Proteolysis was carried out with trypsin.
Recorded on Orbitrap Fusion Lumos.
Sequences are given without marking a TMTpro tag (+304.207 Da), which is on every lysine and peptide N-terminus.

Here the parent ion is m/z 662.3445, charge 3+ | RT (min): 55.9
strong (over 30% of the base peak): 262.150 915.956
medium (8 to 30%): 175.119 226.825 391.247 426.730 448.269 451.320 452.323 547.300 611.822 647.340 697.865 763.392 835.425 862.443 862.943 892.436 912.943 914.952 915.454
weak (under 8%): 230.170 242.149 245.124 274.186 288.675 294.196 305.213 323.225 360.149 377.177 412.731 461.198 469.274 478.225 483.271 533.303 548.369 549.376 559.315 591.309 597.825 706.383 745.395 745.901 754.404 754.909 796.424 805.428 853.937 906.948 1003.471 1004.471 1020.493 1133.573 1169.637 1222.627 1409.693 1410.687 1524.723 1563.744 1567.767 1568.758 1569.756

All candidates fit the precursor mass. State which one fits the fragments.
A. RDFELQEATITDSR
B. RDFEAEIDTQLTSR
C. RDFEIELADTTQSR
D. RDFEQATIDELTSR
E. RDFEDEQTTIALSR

Answer: A
How many b and y ions does each candidate match? 21 for A, 8 for B, 10 for C, 8 for D and 8 for E.

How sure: 0.99
Assigned peaks: y_1 (175.119); internal LQ (242.149); y_2-NH3 (245.124); y_2 (262.150); b_2^2 (288.675); whole tag (305.213); y_3-NH3 (360.149); y_3 (377.177); b_4^2 (426.730); y_4-NH3 (461.198); y_4 (478.225); b_5^2 (483.271); b_6^2 (547.300); b_2-NH3 (559.315); y_5 (591.309); b_7^2 (611.822); b_8^2 (647.340); b_9^2 (697.865); b_3-NH3 (706.383); b_10^2 (754.404); b_10^2 isotope (754.909); y_7 (763.392); b_11-NH3^2 (796.424); b_4-NH3 (835.425); b_12-NH3^2 (853.937); b_12^2 (862.443); b_12^2 isotope (862.943); y_8 (892.436); y_9-NH3 (1003.471); y_9-NH3 isotope (1004.471); y_9 (1020.493); y_10 (1133.573); b_7 (1222.627); y_12 (1409.693); y_12 isotope (1410.687); y_13 (1524.723)